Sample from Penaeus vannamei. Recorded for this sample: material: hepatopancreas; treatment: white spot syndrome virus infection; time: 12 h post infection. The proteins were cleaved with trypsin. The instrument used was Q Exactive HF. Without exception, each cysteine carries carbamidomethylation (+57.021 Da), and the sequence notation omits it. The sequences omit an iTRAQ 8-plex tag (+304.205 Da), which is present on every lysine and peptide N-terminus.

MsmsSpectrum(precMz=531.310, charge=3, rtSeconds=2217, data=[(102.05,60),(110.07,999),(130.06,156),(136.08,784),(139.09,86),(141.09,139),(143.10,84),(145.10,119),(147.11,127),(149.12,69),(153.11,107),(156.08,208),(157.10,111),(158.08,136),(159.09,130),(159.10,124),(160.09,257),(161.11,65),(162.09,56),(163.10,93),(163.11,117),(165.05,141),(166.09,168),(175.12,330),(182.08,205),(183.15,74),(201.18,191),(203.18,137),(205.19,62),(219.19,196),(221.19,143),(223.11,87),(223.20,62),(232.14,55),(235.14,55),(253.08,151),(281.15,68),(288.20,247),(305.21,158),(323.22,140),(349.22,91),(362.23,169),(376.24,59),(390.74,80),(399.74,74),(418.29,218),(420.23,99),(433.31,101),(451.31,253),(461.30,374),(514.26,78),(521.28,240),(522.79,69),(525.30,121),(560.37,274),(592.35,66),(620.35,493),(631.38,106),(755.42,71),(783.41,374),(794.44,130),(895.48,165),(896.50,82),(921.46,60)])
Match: GVVHTYTLELR
ID confidence: almost certain, 99%
Modifications: only the fixed ones; Chemical formula: C65[13C]7H118N19[15N]O20; Calculated mass: 1590.9036 Da; Backbone bonds with an ion: 8 of 10; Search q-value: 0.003; From protein: Putative carboxypeptidase A1-like (C7M84_005109, A0A3R7QEK8); Species: Penaeus vannamei; Order not shown by the fragments: T7-E9
Ion assignments: imm(E) at 102.05, imm(H) at 110.07, imm(Y) at 136.08, y1 at 175.12, y2 at 288.20, b4²⁺ at 349.22, b1 at 362.23, b5-H2O²⁺ at 390.74, b5²⁺ at 399.74, a2 at 433.31, b2 at 461.30, b7-H2O²⁺ at 522.79, precursor-H2O³⁺ at 525.30, b3 at 560.37, y5 at 631.38, y6 at 794.44, y7 at 895.48